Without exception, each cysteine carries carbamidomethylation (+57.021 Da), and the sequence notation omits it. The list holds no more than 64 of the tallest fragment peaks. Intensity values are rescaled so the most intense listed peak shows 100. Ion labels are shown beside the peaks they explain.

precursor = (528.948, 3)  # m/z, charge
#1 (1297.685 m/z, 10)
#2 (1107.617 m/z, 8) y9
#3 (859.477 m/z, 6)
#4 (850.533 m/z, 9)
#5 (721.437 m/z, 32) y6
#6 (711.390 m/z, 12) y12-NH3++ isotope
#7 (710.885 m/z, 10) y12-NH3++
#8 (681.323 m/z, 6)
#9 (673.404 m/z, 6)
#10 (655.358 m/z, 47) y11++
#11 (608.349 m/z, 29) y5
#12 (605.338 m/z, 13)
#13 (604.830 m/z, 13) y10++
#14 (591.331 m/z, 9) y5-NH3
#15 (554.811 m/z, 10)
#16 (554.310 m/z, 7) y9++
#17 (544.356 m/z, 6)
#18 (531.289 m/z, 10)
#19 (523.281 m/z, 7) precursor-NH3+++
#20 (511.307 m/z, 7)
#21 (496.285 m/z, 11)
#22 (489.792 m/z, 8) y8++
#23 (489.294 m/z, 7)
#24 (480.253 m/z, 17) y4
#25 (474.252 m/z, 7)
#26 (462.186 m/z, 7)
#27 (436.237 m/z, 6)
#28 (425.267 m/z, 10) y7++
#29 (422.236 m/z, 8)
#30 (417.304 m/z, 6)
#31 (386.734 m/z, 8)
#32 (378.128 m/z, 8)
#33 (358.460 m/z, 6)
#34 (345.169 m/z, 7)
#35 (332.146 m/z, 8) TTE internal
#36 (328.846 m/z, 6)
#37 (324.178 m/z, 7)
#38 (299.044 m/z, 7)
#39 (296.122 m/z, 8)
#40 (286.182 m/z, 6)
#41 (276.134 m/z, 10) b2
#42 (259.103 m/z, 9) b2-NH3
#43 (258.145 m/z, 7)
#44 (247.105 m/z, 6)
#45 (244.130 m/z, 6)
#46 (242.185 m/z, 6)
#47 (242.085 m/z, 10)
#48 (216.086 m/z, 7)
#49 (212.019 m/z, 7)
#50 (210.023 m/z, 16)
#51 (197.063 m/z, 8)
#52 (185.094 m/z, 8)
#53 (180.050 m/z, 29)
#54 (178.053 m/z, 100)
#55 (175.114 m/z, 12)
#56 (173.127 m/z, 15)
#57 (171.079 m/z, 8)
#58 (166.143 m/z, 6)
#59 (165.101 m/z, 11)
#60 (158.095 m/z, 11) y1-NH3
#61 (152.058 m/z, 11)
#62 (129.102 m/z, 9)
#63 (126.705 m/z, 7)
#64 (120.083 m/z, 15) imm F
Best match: FQTTEEKLKTFGR (very strong, 99%)
Molecular formula: C71H113N19O22
Matched intensity: 35%
Bond coverage: 8 of 12
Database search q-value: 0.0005
Order taken from the database: F1-Q2, T10-R13

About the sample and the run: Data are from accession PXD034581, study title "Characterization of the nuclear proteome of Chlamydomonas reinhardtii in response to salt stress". The biological source of the sample is Chlamydomonas reinhardtii. Sample details: strain: CC-503 cw92 mt+; material: cells; extract: nuclear proteins; medium: TAP medium; time: 24 h. Proteolysis was carried out with trypsin. What were the spectra measured on? maXis.